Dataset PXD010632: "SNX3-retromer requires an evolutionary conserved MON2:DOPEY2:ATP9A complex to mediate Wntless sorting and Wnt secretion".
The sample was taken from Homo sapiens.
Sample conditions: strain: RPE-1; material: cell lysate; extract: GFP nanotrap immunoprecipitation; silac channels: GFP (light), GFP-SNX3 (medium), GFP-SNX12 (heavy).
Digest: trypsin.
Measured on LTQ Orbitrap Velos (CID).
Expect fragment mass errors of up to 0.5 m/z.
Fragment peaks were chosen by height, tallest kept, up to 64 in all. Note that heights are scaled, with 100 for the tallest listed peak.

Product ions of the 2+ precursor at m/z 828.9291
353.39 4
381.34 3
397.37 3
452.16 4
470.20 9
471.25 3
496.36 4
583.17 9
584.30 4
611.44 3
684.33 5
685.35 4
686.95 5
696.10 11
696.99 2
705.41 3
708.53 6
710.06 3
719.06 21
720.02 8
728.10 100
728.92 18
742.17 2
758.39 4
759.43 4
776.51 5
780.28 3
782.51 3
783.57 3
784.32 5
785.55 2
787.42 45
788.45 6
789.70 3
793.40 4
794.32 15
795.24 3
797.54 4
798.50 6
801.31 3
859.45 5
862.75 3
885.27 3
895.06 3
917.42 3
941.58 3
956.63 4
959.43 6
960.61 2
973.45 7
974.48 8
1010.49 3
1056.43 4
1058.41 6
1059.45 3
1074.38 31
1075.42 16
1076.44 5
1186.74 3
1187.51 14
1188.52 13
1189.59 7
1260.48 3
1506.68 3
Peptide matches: {"SDPGLLTNTM(+15.99)DVFVK(+4.03)": "99%"}
PTMs: oxidation on M10 and a SILAC label on K15 | Formula: C72H113[2H]4N17O25S | Calculated monoisotopic mass: 1655.8378 Da | Share of listed intensity explained: 54% | Bond coverage: 10 of 14 | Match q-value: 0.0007 | Protein match: DNA-dependent protein kinase catalytic subunit (PRKDC, P78527) | Position in protein: 3993-4007 | Taxon: Homo sapiens | Neutral mass: 1655.844 Da
Interpreted peaks:
397.37: y(3)+ +FVK(+4.03)
496.36: y(4)+ +V
611.44: y(5)+ +D
758.39: y(6)+ +M(+15.99)
859.45: y(7)+ +T
973.45: y(8)+ +N
1074.38: y(9)+ +T
1187.51: y(10)+ +L
728.10: y(13)++ +PGL
470.20: b(5)+
583.17: b(6)+ +L
684.33: b(7)+ +T
798.50: b(8)+ +N
1260.48: b(12)+
1506.68: b(14)+ +FV
1056.43: y(9)-H2O+
719.06: y(13)-H2O++
452.16: b(5)-H2O+
780.28: b(8)-H2O+
471.25: b(5)+ isotope
584.30: b(6)+ isotope
1075.42: y(9)+ isotope
1188.52: y(10)+ isotope